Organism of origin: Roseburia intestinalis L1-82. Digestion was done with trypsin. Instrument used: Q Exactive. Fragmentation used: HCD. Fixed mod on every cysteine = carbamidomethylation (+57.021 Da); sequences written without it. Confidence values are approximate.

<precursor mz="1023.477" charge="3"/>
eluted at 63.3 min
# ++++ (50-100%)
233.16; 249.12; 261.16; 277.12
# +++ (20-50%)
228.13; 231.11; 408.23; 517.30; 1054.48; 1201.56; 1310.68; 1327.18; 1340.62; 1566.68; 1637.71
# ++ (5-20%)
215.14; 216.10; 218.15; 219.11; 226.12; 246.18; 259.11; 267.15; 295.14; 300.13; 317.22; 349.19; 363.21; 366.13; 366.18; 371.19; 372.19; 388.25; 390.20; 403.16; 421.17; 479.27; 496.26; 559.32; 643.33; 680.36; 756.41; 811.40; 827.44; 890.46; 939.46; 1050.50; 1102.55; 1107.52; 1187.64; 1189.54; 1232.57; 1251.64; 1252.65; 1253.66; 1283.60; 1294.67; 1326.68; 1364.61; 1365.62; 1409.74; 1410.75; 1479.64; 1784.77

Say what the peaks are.
218.15,y2
349.19,y3
496.26,y4
643.33,y5
756.41,y6
827.44,y7
1253.66,y11
1310.68,y12
1409.74,y13
1107.52,y20++
1232.57,y22++
277.12,b2
390.20,b3
259.11,b2-H2O
372.19,b3-H2O
249.12,a2
366.13,int SYD
408.23,int LFF
479.27,int ALFF
1410.75,y13 iso1

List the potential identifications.
EFINTSYDFCTGSHVGPDTIALFFMAK [99%]

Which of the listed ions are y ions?
y2, y3, y4, y5, y6, y7, y11, y12, y13, y20 and y22.